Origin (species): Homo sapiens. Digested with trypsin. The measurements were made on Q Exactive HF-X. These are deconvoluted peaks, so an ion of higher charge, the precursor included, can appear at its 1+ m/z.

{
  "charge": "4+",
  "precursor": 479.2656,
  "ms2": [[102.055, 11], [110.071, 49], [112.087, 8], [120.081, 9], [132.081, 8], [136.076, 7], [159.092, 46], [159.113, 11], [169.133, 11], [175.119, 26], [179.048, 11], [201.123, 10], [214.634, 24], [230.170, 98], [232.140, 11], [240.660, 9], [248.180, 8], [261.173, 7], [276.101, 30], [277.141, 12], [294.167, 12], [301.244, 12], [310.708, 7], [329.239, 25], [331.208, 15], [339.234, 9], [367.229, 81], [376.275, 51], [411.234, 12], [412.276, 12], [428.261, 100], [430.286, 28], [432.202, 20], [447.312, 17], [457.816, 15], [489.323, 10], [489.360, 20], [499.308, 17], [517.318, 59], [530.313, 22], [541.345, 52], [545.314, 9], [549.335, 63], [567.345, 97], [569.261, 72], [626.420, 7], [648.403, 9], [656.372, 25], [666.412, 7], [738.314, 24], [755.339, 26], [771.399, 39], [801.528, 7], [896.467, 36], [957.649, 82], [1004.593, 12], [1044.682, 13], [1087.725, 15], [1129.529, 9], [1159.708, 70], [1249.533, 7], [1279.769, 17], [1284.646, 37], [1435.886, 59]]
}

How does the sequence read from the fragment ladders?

The precursor has m/z 479.2656 and charge 4+, which gives a neutral mass of 1913.033 Da.

y series read C-terminus first; origin at water plus a proton (19.018):
y1 179.048: +160.030 = C(+57.02)
y2 276.101: +97.053 = P
y3 432.202: +156.101 = R
y4 569.261: +137.059 = H
y5 755.339: +186.078 = W
y? 1284.646: +529.307 = an unresolved gap
From the last y ion to the intact peptide (MH+): 629.39 = an unresolved gap

b ladder, read from the N-terminal end, beginning with a proton (1.007):
b1 329.239: +328.232 = V with the terminal +229.16
b2 430.286: +101.047 = T
b3 517.318: +87.032 = S
b? 1044.682: +527.364 = an unresolved gap
b? 1159.708: +115.026 = D

Across the two ladders, b 517.318 to the complement of y 1284.646: 113.08 = L/I
Across the two ladders, b 1044.682 to the complement of y 1284.646: 414.28 = a gap, perhaps G + K(+229.16)

Partial sequence: (tmt)-VTSL[gap 414.28]DWHRPC(cam). L = Leu or Ile.

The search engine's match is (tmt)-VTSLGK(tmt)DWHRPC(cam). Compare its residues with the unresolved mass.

- GK(tmt): calculated 414.279, observed 414.28
Whole peptide: calculated 1913.035 Da, measured 1913.033.

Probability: 99%
Interpreted peaks:
110.071 → immonium H
112.087 → immonium R-NH3
159.092 → immonium W
179.048 → y1
230.170 → tag ion
276.101 → y2
301.244 → a1
329.239 → b1
412.276 → b2-H2O
430.286 → b2
432.202 → y3
489.323 → a3
499.308 → b3-H2O
517.318 → b3
530.313 → internal-GK(tmt)D
569.261 → y4
738.314 → y5-NH3
755.339 → y5
1044.682 → b6
1159.708 → b7
1284.646 → y8